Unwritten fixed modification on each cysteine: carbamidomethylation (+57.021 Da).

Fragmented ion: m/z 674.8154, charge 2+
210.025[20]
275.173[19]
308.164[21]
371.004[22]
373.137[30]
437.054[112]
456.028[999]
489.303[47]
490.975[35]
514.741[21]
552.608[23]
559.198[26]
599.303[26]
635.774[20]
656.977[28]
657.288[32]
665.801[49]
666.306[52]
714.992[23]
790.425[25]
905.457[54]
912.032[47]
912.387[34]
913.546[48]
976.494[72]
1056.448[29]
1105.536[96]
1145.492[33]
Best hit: NEEADDSVTIAGK
Match confidence: almost certain, 99%
Other contenders: -
Formula: C54H89N15O25
Calculated monoisotopic mass: 1347.6154 Da
Matched intensity: 24%
Bond coverage: 7 of 12
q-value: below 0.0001
Precursor neutral mass: 1347.616 Da
What each peak is: y3 at 275.17; b3 at 373.14; y5 at 489.30; b5 at 559.20; p-NH3++ at 666.31; y8 at 790.43; y9 at 905.46; y10 at 976.49; b10-H2O at 1056.45; y11 at 1105.54; b11 at 1145.49

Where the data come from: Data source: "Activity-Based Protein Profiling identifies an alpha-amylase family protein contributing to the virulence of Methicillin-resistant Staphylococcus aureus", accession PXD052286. The origin of the sample is Staphylococcus aureus. Sample conditions: strain: USA300 JE2; material: cells; medium: tryptic soy agar with 100 mM MgCl2; time: 24 h growth; extract: streptavidin enrichment of probe-labelled proteins. Peptides were generated by digestion with trypsin. Fragmentation by CID; spectra measured on LTQ Orbitrap.